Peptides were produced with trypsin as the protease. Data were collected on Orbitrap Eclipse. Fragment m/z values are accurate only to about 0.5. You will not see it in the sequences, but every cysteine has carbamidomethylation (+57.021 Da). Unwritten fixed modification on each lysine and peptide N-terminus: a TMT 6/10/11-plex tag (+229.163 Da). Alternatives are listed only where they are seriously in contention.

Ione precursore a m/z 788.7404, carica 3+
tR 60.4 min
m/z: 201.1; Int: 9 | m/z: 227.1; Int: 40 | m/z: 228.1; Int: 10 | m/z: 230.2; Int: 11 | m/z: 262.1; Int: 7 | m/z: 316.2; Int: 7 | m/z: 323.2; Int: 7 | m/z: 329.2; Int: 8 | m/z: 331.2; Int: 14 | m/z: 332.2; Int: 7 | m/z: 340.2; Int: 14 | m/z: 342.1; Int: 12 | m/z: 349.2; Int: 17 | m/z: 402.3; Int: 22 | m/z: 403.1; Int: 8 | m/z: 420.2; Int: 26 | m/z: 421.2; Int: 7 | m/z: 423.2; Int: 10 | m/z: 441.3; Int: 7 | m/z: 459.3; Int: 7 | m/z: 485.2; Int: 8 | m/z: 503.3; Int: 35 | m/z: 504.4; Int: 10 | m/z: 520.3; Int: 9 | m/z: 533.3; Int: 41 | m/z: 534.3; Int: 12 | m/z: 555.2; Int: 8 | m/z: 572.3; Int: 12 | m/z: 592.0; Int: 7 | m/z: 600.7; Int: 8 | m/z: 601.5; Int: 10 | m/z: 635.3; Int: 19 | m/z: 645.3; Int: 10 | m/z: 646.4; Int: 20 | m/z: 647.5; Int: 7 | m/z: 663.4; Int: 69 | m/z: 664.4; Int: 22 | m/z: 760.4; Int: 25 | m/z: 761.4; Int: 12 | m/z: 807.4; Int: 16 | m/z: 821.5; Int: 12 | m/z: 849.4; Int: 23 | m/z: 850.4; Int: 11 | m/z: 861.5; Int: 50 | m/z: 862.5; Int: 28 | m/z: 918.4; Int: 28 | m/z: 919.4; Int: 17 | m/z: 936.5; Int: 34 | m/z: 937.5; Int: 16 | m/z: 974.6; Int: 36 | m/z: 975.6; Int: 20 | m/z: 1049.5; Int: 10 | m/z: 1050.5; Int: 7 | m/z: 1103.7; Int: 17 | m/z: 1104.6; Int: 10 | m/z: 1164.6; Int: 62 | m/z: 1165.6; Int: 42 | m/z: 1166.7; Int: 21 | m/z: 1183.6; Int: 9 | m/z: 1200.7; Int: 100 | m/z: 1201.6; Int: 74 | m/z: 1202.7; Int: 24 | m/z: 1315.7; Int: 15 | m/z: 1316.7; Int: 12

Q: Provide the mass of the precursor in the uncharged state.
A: A neutral mass of 2363.199 Da follows from (m/z − 1.00728) × 3.

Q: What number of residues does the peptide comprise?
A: The peptide has 19 residues.

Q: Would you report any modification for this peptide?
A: No.

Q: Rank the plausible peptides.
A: TATCWSLDPELTNILASSR
Est. probability: 0.99

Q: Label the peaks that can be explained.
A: y2 at 262.1 | b1 at 331.2 | y3 at 349.2 | b2 at 402.3 | b2+i at 403.1 | y4 at 420.2 | y4+i at 421.2 | b3 at 503.3 | b3+i at 504.4 | y5 at 533.3 | y5+i at 534.3 | y11-H2O(2+) at 592.0 | y11(2+) at 600.7 | a4 at 635.3 | b4-H2O at 645.3 | y6 at 646.4 | y6+i at 647.5 | b4 at 663.4 | b4+i at 664.4 | y7 at 760.4 | y7+i at 761.4 | a5 at 821.5 | b5 at 849.4 | b5+i at 850.4 | y8 at 861.5 | y8+i at 862.5 | b6-H2O at 918.4 | b6-H2O+i at 919.4 | b6 at 936.5 | b6+i at 937.5 | y9 at 974.6 | y9+i at 975.6 | b7 at 1049.5 | b7+i at 1050.5 | y10 at 1103.7 | y10+i at 1104.6 | b8 at 1164.6 | b8+i at 1165.6 | y11 at 1200.7 | y11+i at 1201.6 | y12 at 1315.7 | y12+i at 1316.7

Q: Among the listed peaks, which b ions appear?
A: b1, b2, b3, b4, b5, b6, b7 and b8.

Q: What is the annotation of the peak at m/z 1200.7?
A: Assignment for m/z 1200.7: y11, i.e. the last 11 residues (PELTNILASSR), charge 1+.

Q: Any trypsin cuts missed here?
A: Missed cleavages: none.

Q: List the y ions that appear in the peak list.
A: y2, y3, y4, y5, y6, y7, y8, y9, y10, y11 and y12.